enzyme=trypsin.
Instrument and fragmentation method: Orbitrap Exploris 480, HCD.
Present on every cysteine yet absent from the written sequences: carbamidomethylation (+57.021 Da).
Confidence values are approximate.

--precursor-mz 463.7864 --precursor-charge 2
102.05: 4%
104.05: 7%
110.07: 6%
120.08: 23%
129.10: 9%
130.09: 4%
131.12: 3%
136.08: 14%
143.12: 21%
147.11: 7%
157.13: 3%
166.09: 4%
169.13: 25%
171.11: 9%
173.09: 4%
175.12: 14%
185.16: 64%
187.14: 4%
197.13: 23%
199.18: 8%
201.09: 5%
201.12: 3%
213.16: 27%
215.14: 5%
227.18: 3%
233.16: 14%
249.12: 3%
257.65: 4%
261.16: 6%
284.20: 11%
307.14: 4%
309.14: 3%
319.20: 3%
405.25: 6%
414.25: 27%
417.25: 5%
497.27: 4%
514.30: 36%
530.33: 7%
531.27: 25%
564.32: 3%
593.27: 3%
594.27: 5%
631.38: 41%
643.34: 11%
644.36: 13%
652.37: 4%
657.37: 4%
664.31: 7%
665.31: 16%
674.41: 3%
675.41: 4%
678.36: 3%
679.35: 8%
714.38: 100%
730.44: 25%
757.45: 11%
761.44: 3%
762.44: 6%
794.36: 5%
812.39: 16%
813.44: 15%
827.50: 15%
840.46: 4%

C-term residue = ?
The residue is arginine (R).

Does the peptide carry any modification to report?
Nope.

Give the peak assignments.
175.12: y1
417.25: y3
530.33: y4
631.38: y5
730.44: y6
827.50: y7
414.25: y7++
197.13: b2
405.25: y7-H2O++
169.13: a2
102.05: imm E

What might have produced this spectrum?
VPVTLIER, probability 99%

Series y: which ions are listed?
y1, y3, y4, y5, y6 and y7.